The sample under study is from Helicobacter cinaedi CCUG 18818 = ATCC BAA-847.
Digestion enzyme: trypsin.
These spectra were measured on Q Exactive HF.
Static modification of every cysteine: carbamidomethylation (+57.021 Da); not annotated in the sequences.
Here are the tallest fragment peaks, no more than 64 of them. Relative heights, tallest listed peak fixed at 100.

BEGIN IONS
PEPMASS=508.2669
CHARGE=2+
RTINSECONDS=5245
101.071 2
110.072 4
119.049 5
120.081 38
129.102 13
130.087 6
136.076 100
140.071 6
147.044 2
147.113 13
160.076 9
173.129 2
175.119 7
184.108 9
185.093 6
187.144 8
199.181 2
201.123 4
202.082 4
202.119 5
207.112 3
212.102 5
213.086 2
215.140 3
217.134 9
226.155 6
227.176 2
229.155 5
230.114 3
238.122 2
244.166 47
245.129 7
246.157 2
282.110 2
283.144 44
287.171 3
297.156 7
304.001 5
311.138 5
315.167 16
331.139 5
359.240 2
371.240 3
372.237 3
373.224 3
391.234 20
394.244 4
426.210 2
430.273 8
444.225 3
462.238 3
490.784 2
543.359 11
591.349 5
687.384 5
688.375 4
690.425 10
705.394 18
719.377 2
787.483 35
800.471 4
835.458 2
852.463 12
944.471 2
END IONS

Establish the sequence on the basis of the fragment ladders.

Precursor m/z = 508.2669, charge = 2+, neutral mass = 1014.519 Da.

y series read C-terminus first; origin at water plus a proton (19.018):
y1 147.113: +128.095 = K
y2 244.166: +97.053 = P
y3 391.234: +147.068 = F
y5 591.349: +200.115 = possibly L/I + S, or T + V
y6 705.394: +114.045 = N
y7 852.463: +147.069 = F
End of the y ladder to MH+: 163.06 = Y

That gives YFN(200.115 Da)FPK; these steps do not settle the rest.

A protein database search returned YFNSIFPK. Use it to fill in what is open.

The gap of 200.115 is SI, calculated 200.116.
Peptide mass: 1014.517 Da (calculated).

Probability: 0.99
Fragment ions: immonium Y (136.076), y2 (244.166), a2 (283.144), immonium F (120.081), y3 (391.234), y6 (705.394), int NSI (315.167), y1-18 (129.102), y1 (147.113), y7 (852.463), int FP-28 (217.134), int FP (245.129), int NSI-18 (297.156), y2-18 (226.155), y1-17 (130.087), b2 (311.138), y5 (591.349), y6-18 (687.384), int NS (202.082), int SI (201.123), y3-18 (373.224), int FNSI (462.238), y5-18^2 (287.171), int SI-28 (173.129)
Apparently also in the isolation window: QTPFLALAR/2 at m/z 508.80, with y1 (175.119), b2 (230.114), y2 (246.157), y3 (359.240), y5 (543.359), y6 (690.425), y7 (787.483)